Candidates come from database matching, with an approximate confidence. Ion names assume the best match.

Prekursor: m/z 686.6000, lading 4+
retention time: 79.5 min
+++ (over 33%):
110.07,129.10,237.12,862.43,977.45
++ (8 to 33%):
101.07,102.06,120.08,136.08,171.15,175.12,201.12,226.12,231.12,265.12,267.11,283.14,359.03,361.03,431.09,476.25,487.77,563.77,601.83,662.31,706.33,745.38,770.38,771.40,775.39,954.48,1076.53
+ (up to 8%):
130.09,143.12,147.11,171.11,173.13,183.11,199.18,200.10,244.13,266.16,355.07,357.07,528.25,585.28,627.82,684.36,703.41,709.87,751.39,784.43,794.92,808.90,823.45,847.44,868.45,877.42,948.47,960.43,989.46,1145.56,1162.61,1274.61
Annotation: 175.12: y1, 476.25: y4, 662.31: y6, 775.39: y7, 862.43: y8, 977.45: y9, 1076.53: y10, 745.38: y14 2+, 266.16: b2, 627.82: b11 2+, 684.36: b12 2+, 770.38: b14 2+, 960.43: y9-NH3, 102.06: immonium E, 110.07: immonium H, 120.08: immonium F
Candidates, best first:
1. KHEGFERDLAALGDKVN[Deamidated]SLGETAER: 0.90
Molecular formula: C116H187N35O42
Calculated monoisotopic mass: 2742.3573 Da
Explained intensity: 37%
Bonds covered: 11 of 24
Source protein: Spectrin alpha chain, non-erythrocytic 1 (SPTAN1, Q13813)
Order not fixed by the main ion series: K1-H2, E3-A11, G13-D14, G20-E21, T22-E24

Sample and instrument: The sample derives from Homo sapiens. Conditions of this sample: material: peripheral blood mononuclear cells; treatment: inflammatory stimulation plus dexamethasone; extract: nuclear proteins; method: Q Exactive LC-MS/MS. The enzyme used for digestion was trypsin. Fragmentation was done with HCD.